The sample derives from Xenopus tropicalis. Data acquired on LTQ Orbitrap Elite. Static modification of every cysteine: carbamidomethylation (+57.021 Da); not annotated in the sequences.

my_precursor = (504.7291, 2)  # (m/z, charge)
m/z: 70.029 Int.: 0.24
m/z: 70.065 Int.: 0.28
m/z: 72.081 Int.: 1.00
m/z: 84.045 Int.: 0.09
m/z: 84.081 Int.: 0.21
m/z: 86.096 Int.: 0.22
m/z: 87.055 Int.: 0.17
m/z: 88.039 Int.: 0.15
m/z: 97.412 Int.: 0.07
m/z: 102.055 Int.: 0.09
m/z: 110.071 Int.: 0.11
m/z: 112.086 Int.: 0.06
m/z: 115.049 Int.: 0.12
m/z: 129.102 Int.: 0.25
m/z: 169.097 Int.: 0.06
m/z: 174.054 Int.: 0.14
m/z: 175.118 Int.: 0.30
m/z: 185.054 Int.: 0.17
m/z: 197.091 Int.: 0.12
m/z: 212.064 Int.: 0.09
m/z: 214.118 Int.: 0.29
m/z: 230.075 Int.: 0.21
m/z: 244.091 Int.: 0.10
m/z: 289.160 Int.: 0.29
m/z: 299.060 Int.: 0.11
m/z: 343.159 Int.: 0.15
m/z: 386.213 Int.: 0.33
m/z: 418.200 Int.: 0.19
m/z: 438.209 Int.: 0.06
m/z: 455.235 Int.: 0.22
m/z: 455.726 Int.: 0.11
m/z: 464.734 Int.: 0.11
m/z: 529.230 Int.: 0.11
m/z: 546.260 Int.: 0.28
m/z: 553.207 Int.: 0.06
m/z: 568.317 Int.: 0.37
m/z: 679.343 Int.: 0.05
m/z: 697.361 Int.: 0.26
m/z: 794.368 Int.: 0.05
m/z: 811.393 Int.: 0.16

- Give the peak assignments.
  70.065  immonium P
72.081  immonium V
84.045  immonium E-H2O
86.096  immonium L/I
87.055  immonium N
102.055  immonium E
112.086  immonium R-NH3
175.118  y1
197.091  b2-NH3
214.118  b2
244.091  NE internal
289.160  y2
343.159  b3
386.213  y3
455.235  y4-H3PO4
553.207  y4
568.317  y5-H3PO4
697.361  y6-H3PO4

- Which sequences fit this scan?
  VNEIS(ph)PNR 0.99

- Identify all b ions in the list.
  b2 and b3.

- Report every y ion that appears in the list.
  y1, y2, y3 and y4.